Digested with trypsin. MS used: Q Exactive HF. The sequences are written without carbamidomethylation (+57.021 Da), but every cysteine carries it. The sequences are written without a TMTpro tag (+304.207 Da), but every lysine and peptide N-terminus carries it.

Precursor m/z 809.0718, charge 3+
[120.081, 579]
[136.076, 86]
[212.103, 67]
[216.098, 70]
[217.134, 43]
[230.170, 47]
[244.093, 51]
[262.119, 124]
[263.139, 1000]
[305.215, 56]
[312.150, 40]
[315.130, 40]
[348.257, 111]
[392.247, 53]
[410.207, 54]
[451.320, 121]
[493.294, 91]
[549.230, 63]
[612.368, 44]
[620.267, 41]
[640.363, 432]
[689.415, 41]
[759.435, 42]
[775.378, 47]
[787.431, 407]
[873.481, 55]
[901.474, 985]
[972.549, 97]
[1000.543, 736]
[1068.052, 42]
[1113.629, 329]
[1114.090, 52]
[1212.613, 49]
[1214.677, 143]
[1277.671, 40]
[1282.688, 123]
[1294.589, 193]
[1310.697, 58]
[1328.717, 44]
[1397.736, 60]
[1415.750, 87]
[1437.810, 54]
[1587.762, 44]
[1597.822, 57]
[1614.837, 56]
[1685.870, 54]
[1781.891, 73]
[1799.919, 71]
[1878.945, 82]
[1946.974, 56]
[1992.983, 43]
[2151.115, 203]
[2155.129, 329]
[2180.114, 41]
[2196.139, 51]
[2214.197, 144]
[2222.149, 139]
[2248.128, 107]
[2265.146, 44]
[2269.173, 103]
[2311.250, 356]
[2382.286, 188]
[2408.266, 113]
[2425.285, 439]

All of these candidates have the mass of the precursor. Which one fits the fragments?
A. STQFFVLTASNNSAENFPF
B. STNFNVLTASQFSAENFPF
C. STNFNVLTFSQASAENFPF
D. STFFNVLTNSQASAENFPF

STFFNVLTNSQASAENFPF, choice D. The matched b and y ions number 5 for A, 5 for B, 7 for C and 13 for D.

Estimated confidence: 99%
Interpreted peaks:
263.139	y2
410.207	y3
392.247	b1
493.294	b2
640.363	b3
787.431	b4
901.474	b5
1000.543	b6
1113.629	b7
1214.677	b8
1328.717	b9
1415.750	b10
1614.837	b12
1310.697	b9-H2O
1397.736	b10-H2O
1597.822	b12-NH3
612.368	a3
759.435	a4
873.481	a5
972.549	a6
216.098	int. TN
244.093	int. EN
262.119	int. FN
315.130	int. AEN
120.081	F immonium
305.215	cleaved tag